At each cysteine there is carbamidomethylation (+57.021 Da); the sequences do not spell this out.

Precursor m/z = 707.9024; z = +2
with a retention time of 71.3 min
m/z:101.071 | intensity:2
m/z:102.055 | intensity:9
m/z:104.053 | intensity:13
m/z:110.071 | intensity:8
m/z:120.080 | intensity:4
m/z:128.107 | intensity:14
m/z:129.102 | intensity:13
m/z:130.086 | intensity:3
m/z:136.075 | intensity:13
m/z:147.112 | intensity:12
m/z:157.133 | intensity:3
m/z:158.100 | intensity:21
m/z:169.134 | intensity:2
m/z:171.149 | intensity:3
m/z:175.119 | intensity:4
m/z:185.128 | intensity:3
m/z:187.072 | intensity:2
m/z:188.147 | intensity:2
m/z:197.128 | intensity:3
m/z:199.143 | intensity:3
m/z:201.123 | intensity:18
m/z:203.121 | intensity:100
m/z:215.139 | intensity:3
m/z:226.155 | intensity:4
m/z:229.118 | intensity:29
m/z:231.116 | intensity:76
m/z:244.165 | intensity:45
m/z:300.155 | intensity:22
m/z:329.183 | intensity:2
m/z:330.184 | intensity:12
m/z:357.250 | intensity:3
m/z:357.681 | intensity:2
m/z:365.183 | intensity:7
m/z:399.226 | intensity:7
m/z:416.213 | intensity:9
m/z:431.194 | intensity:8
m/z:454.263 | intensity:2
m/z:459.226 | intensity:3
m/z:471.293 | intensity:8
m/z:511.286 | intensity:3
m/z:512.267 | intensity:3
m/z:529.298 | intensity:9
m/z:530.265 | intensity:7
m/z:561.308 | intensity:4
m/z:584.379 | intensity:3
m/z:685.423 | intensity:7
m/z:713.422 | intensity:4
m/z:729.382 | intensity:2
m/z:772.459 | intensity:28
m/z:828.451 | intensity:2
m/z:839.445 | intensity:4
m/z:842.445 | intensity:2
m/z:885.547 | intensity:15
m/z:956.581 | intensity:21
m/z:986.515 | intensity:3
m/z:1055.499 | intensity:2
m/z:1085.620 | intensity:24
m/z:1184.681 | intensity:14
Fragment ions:
147.11  y1 +K
244.17  y2 +P
357.25  y3 +I
471.29  y4 +N
584.38  y5 +I
685.42  y6 +T
772.46  y7 +S
885.55  y8 +I
956.58  y9 +A
1085.62  y10 +E
1184.68  y11 +V
231.12  b2 +MV
330.18  b3 +V
459.23  b4 +E
530.27  b5 +A
129.10  y1-H2O
130.09  y1-NH3
226.16  y2-H2O
454.26  y4-NH3
203.12  a2
157.13  int. AI-CO
171.15  int. VV-CO
185.13  int. AI
197.13  int. TI-H2O
199.14  int. VV
201.12  int. IS
215.14  int. TI
229.12  int. VE
300.16  int. VEA
329.18  int. TIN
399.23  int. VVEA
416.21  int. STIN
102.06  imm E
104.05  imm M
Candidate peptides:
1) MVVEAISTINIPK (confident, 99%)
Mods: none; Molecular formula: C63H111N15O19S; Bonds covered: 11 of 12; Measured neutral mass: 1413.790 Da

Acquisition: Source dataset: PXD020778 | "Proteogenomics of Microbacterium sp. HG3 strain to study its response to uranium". The biological material was derived from Microbacterium sp. Sample details: strain: HG3. The proteins underwent trypsin digestion. Mass spectrometer: Q Exactive HF.